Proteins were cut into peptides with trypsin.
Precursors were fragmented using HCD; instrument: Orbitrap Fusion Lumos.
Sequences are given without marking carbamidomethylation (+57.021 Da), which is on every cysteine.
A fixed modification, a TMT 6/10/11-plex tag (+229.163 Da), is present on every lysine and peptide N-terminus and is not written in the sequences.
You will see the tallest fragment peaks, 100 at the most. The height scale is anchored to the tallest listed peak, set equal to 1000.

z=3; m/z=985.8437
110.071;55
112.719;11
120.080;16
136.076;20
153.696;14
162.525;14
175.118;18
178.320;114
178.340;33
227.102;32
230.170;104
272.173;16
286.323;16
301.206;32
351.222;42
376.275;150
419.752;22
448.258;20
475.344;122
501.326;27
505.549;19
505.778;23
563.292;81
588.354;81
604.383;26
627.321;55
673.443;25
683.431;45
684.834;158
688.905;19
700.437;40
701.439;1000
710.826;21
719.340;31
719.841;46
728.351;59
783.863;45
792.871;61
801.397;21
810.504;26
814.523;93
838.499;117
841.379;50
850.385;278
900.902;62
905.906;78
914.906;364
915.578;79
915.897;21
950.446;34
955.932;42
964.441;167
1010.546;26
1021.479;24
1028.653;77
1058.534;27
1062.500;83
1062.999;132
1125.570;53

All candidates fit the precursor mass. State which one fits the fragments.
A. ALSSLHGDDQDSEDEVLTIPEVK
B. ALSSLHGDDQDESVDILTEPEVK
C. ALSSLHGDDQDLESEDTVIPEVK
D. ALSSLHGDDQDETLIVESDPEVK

Answer: A
Matched b and y ions per candidate: 25 for A, 18 for B, 18 for C and 17 for D.

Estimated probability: 99%
Explained peaks:
ion	m/z
H immonium	110.07
int PE	227.10
intact tag	230.17
b_1	301.21
y_4^2+	351.22
y_1	376.28
b_6^2+	419.75
b_7^2+	448.26
y_2	475.34
b_3	501.33
b_8^2+	505.78
b_9^2+	563.29
b_4	588.35
y_3	604.38
b_10^2+	627.32
a_5	673.44
b_5-18	683.43
b_11^2+	684.83
b_5	701.44
b_12-18^2+	719.34
b_12-17^2+	719.84
b_12^2+	728.35
b_13-18^2+	783.86
b_13^2+	792.87
a_6	810.50
y_5	814.52
b_6	838.50
b_14-18^2+	841.38
b_14^2+	850.39
b_15-18^2+	905.91
b_15^2+	914.91
y_6	915.58
b_16-17^2+	955.93
b_16^2+	964.44
b_8	1010.55
y_7	1028.65
b_18-18^2+	1062.50
b_18-17^2+	1063.00
b_9	1125.57